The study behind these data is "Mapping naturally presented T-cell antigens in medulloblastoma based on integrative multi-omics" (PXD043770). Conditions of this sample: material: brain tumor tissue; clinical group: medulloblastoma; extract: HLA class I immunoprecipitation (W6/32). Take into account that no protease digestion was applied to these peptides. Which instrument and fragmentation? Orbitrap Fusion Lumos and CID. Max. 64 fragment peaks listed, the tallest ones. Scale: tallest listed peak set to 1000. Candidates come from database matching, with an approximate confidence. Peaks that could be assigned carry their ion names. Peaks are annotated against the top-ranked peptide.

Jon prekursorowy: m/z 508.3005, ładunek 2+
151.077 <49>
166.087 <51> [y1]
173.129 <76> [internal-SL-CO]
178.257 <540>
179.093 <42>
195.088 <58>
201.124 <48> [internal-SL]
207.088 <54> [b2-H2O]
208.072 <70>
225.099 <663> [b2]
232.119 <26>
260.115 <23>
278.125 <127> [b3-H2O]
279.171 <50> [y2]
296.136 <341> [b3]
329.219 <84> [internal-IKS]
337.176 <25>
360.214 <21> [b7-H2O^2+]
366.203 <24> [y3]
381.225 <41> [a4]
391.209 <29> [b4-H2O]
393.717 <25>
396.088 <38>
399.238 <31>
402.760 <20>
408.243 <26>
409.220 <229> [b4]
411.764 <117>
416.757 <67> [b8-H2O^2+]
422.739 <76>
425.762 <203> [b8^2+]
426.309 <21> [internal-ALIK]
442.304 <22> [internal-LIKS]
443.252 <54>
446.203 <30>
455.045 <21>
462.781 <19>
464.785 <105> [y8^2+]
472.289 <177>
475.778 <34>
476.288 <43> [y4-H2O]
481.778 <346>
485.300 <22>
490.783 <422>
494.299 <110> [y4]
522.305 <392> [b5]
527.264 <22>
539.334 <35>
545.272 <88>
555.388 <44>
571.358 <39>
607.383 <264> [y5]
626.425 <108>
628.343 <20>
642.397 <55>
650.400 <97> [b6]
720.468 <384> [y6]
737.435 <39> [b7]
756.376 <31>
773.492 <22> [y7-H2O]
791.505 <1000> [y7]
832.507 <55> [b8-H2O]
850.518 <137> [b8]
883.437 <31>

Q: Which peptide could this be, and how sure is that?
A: SHALIKSLF
Reliability: 99%
Runners-up: n/a